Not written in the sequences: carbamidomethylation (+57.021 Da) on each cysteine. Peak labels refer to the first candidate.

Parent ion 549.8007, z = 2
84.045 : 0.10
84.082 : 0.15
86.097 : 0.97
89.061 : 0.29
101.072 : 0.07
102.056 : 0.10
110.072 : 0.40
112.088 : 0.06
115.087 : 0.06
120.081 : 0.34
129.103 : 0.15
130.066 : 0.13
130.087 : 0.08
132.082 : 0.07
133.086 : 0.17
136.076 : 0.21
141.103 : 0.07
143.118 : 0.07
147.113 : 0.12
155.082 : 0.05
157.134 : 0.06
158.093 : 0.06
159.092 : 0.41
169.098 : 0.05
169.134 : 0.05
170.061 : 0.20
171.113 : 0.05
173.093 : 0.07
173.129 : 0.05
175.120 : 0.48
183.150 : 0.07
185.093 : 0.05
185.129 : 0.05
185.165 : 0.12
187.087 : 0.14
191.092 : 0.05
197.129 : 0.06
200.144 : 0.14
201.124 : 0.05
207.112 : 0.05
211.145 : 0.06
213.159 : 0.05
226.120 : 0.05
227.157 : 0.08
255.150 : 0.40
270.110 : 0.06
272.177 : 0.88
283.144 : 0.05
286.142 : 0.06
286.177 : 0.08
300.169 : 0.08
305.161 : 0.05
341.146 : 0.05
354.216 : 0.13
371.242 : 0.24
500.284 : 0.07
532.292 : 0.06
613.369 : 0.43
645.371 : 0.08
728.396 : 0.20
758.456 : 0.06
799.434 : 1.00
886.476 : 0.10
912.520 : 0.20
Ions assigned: {"y1": 175.120, "y3": 371.242, "y4": 500.284, "y5": 613.369, "y6": 728.396, "y7": 799.434, "y8": 912.520, "b2": 300.169, "y1-NH3": 158.093, "y3-NH3": 354.216, "a2": 272.177, "internal-IA-CO": 157.134, "internal-PV-CO": 169.134, "internal-IA": 185.129, "internal-PV": 197.129, "E-H2O immonium": 84.045, "L/I immonium": 86.097, "E immonium": 102.056, "R-NH3 immonium": 112.088, "W immonium": 159.092}
Peptide call: WIADLEPVR - 99%
Monoisotopic mass: 1097.5869 Da; Mass error: -0.1 ppm; Bond coverage: 7 of 8; Source protein: Phthiocerol/phenolphthiocerol synthesis polyketide synthase type I PpsE (ppsE3, A0ABY3ZBR3); Organism: Streptomyces rimosus; Measured neutral mass: 1097.587 Da; Order not shown by the fragments: P7-V8

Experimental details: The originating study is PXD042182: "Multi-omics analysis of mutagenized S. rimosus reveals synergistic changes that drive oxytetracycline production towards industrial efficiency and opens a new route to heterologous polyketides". The origin of the sample is Streptomyces rimosus subsp. rimosus. Conditions of this sample: material: cells. Proteins were proteolysed with trypsin. Tandem mass spectra were obtained on Q Exactive HF. Fragment m/z values are singly charged equivalents where a charge could be assigned, and as recorded otherwise.